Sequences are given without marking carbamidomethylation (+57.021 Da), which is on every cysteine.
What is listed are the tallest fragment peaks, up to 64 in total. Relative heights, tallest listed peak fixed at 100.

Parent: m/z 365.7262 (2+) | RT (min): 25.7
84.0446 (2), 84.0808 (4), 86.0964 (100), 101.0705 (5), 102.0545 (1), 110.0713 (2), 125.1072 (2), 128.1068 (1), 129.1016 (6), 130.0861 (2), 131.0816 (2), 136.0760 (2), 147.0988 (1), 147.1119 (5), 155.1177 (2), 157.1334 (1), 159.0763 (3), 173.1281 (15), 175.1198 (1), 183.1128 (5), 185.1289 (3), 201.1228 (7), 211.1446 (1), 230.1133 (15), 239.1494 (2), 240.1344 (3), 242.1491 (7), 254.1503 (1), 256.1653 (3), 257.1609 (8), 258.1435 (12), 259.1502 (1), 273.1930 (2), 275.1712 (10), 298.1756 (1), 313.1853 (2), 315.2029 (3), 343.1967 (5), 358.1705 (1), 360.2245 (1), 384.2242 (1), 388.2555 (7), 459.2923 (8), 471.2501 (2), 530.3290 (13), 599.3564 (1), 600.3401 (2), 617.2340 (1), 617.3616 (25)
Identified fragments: 147.1119 is y1 +K | 275.1712 is y2 +Q | 388.2555 is y3 +L | 459.2923 is y4 +A | 530.3290 is y5 +A | 617.3616 is y6 +S | 201.1228 is b2 +LS | 343.1967 is b4 +AA | 129.1016 is y1-H2O | 130.0861 is y1-NH3 | 257.1609 is y2-H2O | 258.1435 is y2-NH3 | 599.3564 is y6-H2O | 600.3401 is y6-NH3 | 183.1128 is b2-H2O | 254.1503 is b3-H2O | 173.1281 is a2 | 315.2029 is a4 | 131.0816 is internal-SA-CO | 157.1334 is internal-AL-CO | 159.0763 is internal-SA | 185.1289 is internal-AL | 230.1133 is internal-SAA | 242.1491 is internal-LQ | 256.1653 is internal-AAL | 313.1853 is internal-ALQ | 384.2242 is internal-AALQ | 84.0446 is Imm-Q-NH3 | 84.0808 is Imm-K-NH3 | 86.0964 is Imm-L/I | 101.0705 is Imm-Q
Candidate peptides:
1) LSAALQK | near certain
Calculated monoisotopic mass: 729.4385 Da
Error: -0.9 ppm
Backbone bonds with an ion: 6 of 6
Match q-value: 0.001
Protein match: Extra-cytoplasmic Solute Receptor (bug, Q1LS60)
Protein positions: 270-276
Observed mass: 729.438 Da
Residues the ladder does not order: none

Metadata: Sample origin: Cupriavidus metallidurans CH34. Sample details: medium: Tris-buffered mineral salt medium with sodium gluconate. The enzyme used for digestion was trypsin. Recorded with HCD fragmentation (instrument: Orbitrap Exploris 480).